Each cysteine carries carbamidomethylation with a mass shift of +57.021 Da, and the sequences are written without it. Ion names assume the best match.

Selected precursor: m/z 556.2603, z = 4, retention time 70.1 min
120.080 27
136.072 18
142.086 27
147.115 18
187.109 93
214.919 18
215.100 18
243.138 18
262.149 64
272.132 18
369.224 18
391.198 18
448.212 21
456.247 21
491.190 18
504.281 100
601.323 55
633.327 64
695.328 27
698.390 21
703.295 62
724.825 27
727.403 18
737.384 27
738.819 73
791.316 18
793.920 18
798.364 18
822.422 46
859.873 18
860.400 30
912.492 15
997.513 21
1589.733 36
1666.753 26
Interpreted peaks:
mz,ion
262.149,y2+ +SR
391.198,y3+ +E
504.281,y4+ +L
633.327,y5+ +E
798.364,y15++
1666.753,y16+ +A
215.100,b2+ +DV
1589.733,b16+
187.109,a2+
Interpretation: DVQNVAAAPELAMGALELESR, carrying a calcium ion in place of two protons (+37.947 Da) at an undetermined site (0.40)

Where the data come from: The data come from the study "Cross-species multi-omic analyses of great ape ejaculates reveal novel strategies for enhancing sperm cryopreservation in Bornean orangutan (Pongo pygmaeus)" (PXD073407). Species in the dataset: Pan troglodytes and Pongo pygmaeus. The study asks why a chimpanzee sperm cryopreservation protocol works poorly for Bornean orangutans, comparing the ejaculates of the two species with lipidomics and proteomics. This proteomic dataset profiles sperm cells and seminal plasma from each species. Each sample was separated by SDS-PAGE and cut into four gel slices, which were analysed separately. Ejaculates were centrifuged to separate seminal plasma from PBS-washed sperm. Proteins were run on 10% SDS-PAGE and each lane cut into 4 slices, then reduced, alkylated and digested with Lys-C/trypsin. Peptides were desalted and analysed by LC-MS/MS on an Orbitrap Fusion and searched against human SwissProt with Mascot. The digest was prepared with trypsin. Instrument of acquisition: Orbitrap Fusion.